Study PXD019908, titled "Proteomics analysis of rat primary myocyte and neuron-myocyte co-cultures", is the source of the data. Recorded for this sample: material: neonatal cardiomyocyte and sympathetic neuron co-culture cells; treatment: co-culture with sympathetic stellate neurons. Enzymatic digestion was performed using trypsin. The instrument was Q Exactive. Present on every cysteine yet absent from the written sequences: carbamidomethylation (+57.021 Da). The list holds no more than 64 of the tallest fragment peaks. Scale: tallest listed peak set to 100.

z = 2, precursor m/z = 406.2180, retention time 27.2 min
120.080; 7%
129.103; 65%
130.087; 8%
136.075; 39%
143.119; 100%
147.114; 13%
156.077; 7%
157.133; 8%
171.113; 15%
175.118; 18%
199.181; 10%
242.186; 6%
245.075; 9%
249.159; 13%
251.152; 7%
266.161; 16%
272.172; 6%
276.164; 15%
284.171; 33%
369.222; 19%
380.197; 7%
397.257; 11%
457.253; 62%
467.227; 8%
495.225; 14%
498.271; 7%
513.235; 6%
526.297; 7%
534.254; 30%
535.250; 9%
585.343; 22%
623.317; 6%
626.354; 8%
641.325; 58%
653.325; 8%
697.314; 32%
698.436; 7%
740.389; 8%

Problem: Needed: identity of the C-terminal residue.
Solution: Lysine, written K.

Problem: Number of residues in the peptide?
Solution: The peptide has 7 residues.

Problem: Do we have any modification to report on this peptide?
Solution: None to report.

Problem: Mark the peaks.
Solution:
147.114 → y1
284.171 → y2
397.257 → y3
526.297 → y4
641.325 → y5
740.389 → y6
171.113 → b2
129.103 → y1-H2O
130.087 → y1-NH3
266.161 → y2-H2O
623.317 → y5-H2O
143.119 → a2

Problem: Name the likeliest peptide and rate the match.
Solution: AVDELHK, 99%

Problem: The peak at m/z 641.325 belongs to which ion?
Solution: The ion y5 gives the peak at m/z 641.325; it corresponds to the last 5 residues (DELHK), charge 1+.

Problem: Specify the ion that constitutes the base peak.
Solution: m/z 143.119, ion a2, the first 2 residues (AV), charge 1+, minus CO.

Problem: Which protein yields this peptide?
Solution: Nucleoprotein TPR (Tpr, F1MA98), residues 306 to 312.

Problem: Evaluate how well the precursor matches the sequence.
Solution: Error in ppm: -2.6 (calculated m/z 406.2191).